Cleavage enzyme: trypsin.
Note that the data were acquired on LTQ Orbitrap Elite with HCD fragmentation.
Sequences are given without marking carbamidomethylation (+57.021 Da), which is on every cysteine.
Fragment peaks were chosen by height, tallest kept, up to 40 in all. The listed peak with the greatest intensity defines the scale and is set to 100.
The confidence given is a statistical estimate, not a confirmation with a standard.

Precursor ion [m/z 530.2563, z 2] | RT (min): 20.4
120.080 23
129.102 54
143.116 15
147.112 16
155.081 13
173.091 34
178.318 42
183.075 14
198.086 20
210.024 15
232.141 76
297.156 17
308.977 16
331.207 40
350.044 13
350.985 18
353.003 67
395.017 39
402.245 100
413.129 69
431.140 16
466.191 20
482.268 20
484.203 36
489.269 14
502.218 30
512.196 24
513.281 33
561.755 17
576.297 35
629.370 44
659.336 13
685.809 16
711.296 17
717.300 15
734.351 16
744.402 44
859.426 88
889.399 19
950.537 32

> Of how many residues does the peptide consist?
10 residues long.

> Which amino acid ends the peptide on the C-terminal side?
The residue is arginine (R).

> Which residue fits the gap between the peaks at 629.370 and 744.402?
The spacing comes out at 115.032. That corresponds to aspartate (D), residue mass 115.027.

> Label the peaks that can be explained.
402.245	y4
859.426	y8
232.141	y2
413.129	b4-18
744.402	y7
629.370	y6
331.207	y3
173.091	a2
513.281	y5-17
512.196	b5-18
711.296	b7-18
431.140	b4
183.075	b2-18

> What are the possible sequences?
EADDVQAVGR (very strong, 99%)

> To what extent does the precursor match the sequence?
Theoretical m/z 530.2569; mass error -1.1 ppm.

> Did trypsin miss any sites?
No.

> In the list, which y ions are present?
y2, y3, y4, y6, y7 and y8.